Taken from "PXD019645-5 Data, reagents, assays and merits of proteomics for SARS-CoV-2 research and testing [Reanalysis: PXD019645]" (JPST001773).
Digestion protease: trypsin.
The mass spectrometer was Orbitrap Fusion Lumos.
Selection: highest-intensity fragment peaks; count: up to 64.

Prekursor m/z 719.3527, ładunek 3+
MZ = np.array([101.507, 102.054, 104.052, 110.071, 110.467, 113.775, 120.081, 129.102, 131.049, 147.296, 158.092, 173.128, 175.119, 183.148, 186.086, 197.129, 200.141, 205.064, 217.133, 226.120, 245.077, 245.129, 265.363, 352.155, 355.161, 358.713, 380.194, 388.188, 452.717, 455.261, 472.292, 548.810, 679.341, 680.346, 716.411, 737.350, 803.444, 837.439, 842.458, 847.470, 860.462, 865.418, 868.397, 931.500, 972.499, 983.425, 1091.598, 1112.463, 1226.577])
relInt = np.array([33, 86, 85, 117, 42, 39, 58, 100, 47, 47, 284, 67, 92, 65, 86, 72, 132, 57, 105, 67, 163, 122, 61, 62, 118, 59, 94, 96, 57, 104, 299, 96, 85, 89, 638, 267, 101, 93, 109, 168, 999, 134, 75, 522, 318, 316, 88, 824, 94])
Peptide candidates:
- HLEVSNGMDELAGSPFPVTR, probability 0.99
PTMs: none | Error: -0.2 ppm | Matched intensity: 72% | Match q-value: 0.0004 | Residues the ladder does not order: H1-E3, V4-N6, P15-F16, P17-T19
Fragment ions: y1+ at 175.119, y4+ at 472.292, y6+ at 716.411, y6++ at 358.713, y7+ at 803.444, y8+ at 860.462, y9+ at 931.500, b3+ at 380.194, b6+ at 680.346, b7+ at 737.350, b8+ at 868.397, b9+ at 983.425, b10+ at 1112.463, y1-NH3+ at 158.092, y4-NH3+ at 455.261, y8-H2O+ at 842.458, PV internal at 197.129, PF-CO internal at 217.133, DE internal at 245.077, PF internal at 245.129, imm. E at 102.054, imm. M at 104.052, imm. H at 110.071, imm. F at 120.081